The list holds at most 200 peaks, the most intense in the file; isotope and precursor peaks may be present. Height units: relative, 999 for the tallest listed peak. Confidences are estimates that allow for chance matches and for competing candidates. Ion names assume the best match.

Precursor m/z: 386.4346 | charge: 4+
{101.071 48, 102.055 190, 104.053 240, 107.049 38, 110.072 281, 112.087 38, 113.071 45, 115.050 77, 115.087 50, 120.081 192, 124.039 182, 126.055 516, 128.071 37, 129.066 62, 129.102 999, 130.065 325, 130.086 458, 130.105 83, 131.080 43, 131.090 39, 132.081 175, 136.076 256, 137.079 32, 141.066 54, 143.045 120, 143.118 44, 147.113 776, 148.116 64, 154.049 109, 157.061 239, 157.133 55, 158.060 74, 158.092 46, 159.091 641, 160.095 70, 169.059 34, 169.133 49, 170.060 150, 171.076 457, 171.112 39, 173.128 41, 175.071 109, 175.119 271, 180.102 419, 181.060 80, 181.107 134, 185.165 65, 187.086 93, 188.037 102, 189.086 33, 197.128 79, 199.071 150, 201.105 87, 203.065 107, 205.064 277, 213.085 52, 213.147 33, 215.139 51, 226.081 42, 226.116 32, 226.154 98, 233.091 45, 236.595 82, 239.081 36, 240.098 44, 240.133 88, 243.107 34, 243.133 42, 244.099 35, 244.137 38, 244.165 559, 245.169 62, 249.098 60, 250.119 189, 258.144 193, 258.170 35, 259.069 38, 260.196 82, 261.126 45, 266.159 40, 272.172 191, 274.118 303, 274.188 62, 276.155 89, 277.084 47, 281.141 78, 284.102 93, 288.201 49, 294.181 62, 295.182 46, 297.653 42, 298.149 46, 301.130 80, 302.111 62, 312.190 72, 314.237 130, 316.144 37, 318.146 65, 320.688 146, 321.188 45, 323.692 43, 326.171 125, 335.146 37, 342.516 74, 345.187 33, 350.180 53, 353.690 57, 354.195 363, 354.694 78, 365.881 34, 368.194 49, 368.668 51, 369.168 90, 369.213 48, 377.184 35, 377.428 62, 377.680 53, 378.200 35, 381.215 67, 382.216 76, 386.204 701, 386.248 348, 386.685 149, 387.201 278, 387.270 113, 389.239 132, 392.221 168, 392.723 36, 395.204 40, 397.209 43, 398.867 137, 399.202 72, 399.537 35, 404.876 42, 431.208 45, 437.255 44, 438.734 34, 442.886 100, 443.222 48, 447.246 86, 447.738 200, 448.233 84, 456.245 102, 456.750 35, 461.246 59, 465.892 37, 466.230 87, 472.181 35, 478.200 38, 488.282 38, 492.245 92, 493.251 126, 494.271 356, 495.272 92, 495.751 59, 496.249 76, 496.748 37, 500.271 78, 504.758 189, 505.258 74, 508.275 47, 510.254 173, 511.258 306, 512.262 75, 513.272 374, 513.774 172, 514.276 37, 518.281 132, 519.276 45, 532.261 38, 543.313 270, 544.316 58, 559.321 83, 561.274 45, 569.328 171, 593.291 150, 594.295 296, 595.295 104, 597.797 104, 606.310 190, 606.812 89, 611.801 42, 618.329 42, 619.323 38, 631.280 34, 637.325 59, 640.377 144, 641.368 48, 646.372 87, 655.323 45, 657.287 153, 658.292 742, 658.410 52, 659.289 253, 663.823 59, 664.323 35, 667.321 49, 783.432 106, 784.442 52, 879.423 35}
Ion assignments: imm. Q (101.07), a1 (102.06), imm. H (110.07), y1-H2O (129.10), y1-NH3 (130.09), y1-H2O 13C (130.11), y1-NH3 13C (131.09), y1 (147.11), y1 13C (148.12), imm. W (159.09), imm. W 13C (160.10), a2 (189.09), b2-H2O (199.07), y2-H2O (258.14), y2 (276.16), y5^2 (323.69), y8^3 (342.52), y3 (389.24), y6^2 (392.22), y6^2 13C (392.72), int HKE (395.20), y10^3 (442.89), y10^3 13C (443.22), y7-H2O^2 (447.25), y7-NH3^2 (447.74), y7^2 (456.25), y7^2 13C (456.75), y4-H2O (500.27), y8-NH3^2 (504.76), y8-NH3^2 13C (505.26), y8^2 (513.27), y8^2 13C (513.77), y8^2 13C2 (514.28), y4 (518.28), y9-NH3^2 (597.80), y9^2 (606.31), y9^2 13C (606.81), y5 (646.37), y10^2 (663.82), y10^2 13C (664.32), y6 (783.43), y6 13C (784.44)
Rank 1: ESDWNQHKELEK (99%)
Modified residues: none
Monoisotopic mass: 1541.7110 Da
Error: -1.1 ppm
Bond coverage: 10 of 11
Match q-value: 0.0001
Protein match: Myc box-dependent-interacting protein 1 (Bin1, O08539)
Residues: 563-574
Taxon: Mus musculus

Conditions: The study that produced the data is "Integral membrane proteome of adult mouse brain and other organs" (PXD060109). The sample analysed here came from Mus musculus. The sample: genotype: wild type; material: skeletal muscle; extract: integral membrane fraction (carbonate-extracted); time: adult. The digest was prepared with trypsin.